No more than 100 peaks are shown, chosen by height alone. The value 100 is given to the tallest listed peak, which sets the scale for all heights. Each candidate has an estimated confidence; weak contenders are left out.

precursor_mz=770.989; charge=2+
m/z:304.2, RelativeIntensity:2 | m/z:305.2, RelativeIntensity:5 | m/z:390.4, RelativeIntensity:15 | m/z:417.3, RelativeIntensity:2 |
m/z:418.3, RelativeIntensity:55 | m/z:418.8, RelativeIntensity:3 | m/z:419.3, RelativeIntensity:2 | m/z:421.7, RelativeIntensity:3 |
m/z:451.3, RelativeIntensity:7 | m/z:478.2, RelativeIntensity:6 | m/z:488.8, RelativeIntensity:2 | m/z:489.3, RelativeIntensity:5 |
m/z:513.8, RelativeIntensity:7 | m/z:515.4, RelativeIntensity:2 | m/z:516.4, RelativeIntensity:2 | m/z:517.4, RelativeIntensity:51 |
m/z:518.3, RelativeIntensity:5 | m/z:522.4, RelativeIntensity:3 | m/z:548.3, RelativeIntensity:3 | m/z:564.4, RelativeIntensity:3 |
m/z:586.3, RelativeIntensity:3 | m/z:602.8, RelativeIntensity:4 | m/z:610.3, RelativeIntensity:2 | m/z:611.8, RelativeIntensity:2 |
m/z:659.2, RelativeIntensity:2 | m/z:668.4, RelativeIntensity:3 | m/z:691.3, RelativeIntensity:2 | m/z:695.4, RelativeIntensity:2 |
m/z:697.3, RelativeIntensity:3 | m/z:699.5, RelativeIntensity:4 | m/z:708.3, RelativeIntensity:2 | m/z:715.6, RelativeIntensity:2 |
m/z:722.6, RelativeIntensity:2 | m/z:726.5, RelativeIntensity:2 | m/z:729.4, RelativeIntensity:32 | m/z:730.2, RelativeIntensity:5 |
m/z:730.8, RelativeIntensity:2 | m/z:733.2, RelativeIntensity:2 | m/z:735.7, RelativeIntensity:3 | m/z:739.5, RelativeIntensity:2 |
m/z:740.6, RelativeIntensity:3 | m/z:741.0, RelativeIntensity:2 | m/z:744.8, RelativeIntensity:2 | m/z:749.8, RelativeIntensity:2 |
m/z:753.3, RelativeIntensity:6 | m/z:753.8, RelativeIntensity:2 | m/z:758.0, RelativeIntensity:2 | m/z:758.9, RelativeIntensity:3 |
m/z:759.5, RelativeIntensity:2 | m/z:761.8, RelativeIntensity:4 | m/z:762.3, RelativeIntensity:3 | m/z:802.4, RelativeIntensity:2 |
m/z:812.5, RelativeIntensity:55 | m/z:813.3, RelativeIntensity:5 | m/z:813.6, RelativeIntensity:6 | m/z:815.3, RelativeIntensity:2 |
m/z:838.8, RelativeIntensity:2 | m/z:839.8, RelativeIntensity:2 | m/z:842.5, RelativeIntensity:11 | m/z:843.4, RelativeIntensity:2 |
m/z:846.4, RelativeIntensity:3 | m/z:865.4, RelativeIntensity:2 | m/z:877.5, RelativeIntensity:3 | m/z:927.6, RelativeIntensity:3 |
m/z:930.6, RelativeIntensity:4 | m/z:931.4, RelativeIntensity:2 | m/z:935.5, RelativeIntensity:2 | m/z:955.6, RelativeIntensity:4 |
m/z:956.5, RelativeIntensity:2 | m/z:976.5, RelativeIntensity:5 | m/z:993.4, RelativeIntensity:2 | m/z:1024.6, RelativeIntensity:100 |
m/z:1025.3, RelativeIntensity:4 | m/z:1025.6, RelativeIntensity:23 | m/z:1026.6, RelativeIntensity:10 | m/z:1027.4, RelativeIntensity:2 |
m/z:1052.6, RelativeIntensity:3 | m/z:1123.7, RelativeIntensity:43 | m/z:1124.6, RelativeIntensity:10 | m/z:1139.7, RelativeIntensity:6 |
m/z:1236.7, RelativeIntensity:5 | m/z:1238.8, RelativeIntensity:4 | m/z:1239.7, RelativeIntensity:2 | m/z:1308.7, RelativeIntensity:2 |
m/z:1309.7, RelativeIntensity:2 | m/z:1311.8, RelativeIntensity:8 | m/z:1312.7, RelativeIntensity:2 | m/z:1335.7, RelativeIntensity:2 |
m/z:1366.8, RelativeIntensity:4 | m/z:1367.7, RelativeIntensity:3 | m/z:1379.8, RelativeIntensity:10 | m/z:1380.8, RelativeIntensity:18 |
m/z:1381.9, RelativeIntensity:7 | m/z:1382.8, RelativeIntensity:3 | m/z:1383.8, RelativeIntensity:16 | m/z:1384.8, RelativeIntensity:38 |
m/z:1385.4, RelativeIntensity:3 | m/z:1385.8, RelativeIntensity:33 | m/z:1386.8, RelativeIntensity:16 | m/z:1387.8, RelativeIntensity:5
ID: [+304.2071]-LVPDLLAIVQR
Conf.: very high
Modifications: a TMTpro tag on the N-terminus; Calculated monoisotopic mass: 1539.9673 Da; Share of listed intensity explained: 54%; Organism: Homo sapiens; Measured neutral mass: 1539.963 Da
Explained peaks: 515.4 = y4, 699.5 = y6 +LA, 812.5 = y7 +L, 1024.6 = y9 +PD, 1123.7 = y10 +V, 418.3 = b1 +[+304.2071]-L, 517.4 = b2 +V, 729.4 = b4 +PD, 842.5 = b5 +L, 955.6 = b6 +L, 1026.6 = b7 +A, 1139.7 = b8 +I, 1238.8 = b9 +V, 1366.8 = b10 +Q, 390.4 = a1, 489.3 = a2, 518.3 = b2 isotope, 730.2 = b4 isotope, 843.4 = b5 isotope, 956.5 = b6 isotope, 1124.6 = y10 isotope, 1239.7 = b9 isotope, 1367.7 = b10 isotope

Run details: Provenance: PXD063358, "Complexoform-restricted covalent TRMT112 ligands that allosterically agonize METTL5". Source organism: Homo sapiens. Recorded for this sample: strain: Ramos; material: cells; extract: streptavidin enrichment of probe-labelled proteins (protein-directed ABPP); method: TMT multiplex, MS3, Orbitrap; multiplexed conditions: DMSO or competitors FWG-1A, FWG-1B, FWG-2A, FWG-2B (50 µM, 3 h) followed by alkyne probes FWG-3A, FWG-3B, FWG-4A, FWG-4B (10 µM, 1 h); fraction: 10. Cleavage enzyme: trypsin. The method of fragmentation was CID. Fragments were measured at unit resolution, so match them within 0.5 m/z.